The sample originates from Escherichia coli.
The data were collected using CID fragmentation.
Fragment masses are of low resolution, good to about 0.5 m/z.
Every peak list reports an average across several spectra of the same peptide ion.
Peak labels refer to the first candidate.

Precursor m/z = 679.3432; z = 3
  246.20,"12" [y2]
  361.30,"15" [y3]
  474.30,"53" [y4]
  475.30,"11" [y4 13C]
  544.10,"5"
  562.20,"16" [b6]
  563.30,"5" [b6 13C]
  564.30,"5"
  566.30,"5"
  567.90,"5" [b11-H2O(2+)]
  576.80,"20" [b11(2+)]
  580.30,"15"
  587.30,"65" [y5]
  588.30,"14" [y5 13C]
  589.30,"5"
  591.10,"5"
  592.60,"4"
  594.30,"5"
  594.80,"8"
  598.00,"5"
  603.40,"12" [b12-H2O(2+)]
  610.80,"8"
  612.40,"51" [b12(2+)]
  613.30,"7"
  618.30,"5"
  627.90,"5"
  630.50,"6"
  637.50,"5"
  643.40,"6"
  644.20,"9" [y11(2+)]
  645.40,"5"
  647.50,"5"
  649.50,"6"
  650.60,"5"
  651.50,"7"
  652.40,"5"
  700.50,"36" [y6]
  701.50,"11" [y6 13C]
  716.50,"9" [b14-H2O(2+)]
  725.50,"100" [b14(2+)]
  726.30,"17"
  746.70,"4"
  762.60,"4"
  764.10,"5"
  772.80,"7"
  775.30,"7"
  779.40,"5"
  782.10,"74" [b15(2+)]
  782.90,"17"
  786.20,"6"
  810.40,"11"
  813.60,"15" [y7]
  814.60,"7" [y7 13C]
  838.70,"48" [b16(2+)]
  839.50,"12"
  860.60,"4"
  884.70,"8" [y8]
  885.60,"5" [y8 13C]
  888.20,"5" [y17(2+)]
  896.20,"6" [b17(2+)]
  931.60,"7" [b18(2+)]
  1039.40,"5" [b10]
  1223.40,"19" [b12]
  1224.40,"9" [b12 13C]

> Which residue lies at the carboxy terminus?
R = arginine.

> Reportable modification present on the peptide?
Yes, as follows: oxidation on M2 and carbamidomethylation on C9.

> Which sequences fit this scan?
NM(ox)ATGASTC(cam)ELAILLIDAR
Confidence: secure, 99%
Close rivals: none

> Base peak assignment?
Ion: b14(2+). m/z: 725.50. Corresponds to the first 14 residues (NMATGASTCELAIL), charge 2+.

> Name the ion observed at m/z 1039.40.
m/z 1039.40 represents b10, namely the first 10 residues (NMATGASTCE), charge 1+.